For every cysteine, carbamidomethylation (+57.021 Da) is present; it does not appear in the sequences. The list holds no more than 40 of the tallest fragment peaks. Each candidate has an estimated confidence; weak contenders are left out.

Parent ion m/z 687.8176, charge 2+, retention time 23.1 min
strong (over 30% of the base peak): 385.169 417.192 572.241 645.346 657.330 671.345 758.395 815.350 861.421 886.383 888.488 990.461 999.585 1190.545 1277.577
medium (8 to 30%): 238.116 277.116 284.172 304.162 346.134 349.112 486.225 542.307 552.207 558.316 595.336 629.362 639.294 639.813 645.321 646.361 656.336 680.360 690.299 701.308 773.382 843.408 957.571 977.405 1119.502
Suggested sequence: PSAEESESHFVR
Confidence: high, 99%
Modified residues: none
Molecular formula: C58H87N17O22
Precursor mass error: -0.4 ppm
Explained intensity: 35%
Bonds covered: 7 of 11
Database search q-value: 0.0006
Termini: one end was not made by the enzyme
Peaks accounted for:
238.12 → b3-H2O
385.17 → b4
558.32 → y4
639.29 → y11++
645.35 → y5
843.41 → y7-H2O
861.42 → y7
990.46 → y8
1119.50 → y9
1190.55 → y10
1277.58 → y11

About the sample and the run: Source organism: Arabidopsis thaliana. Proteolytic enzyme: trypsin. The spectra were recorded on maXis.